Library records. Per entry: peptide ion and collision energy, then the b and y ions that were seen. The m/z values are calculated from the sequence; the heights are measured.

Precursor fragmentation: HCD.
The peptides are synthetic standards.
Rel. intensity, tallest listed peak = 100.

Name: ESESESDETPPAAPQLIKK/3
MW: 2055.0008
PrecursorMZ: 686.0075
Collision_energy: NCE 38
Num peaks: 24
147.113 16 y1
217.082 51 b2
275.208 29 y2
346.124 19 b3
363.747 10 y6^2
388.292 9 y3
399.266 5 y7^2
433.157 17 b4
483.311 42 y9^2
501.376 7 y4
531.837 100 y10^2
562.199 5 b5
582.361 1 y11^2
629.434 4 y5
649.231 4 b6
726.487 72 y6
764.258 2 b7
797.524 25 y7
868.561 21 y8
893.301 2 b8
965.614 84 y9
994.348 1 b9
1062.667 80 y10
1163.715 5 y11

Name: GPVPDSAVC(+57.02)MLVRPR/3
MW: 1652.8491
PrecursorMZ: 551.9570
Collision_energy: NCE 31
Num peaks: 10
155.081 23 b2
254.150 4 b3
272.172 1 y2
515.786 1 y8^2
551.305 3 y9^2
594.821 22 y10^2
652.334 10 y11^2
691.850 1 b13^2
700.860 100 y12^2
750.395 7 y13^2

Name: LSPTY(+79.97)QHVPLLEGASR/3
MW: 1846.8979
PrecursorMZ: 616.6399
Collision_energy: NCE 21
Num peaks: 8
201.123 30 b2
421.740 26 y8^2
503.723 22 b8^2
775.872 4 y13^2
824.398 100 y14^2
842.473 33 y8
867.914 11 y15^2
1006.439 4 b8

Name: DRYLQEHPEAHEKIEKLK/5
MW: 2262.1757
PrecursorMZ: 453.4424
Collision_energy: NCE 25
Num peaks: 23
147.113 21 y1
260.197 5 y2
272.135 21 b2
338.674 11 b5^2
342.210 16 y8^3
365.889 74 y9^3
403.196 5 b6^2
435.199 100 b3
441.254 100 y11^3
444.282 16 y7^2
459.550 11 b11^3
471.725 26 b7^2
486.940 26 y12^3
512.811 11 y8^2
529.954 53 y13^3
545.262 11 b13^3
548.283 32 b4
572.641 63 y14^3
584.773 53 b9^2
620.291 16 b10^2
661.377 26 y11^2
676.341 11 b5
805.384 11 b6

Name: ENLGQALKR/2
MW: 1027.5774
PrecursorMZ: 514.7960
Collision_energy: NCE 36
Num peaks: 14
175.119 28 y1
244.093 34 b2
303.214 11 y2
308.200 2 y5^2
336.711 9 y6^2
357.177 2 b3
393.253 10 y7^2
416.298 14 y3
450.275 3 y8^2
487.335 38 y4
615.394 21 y5
672.415 100 y6
785.499 33 y7
899.542 4 y8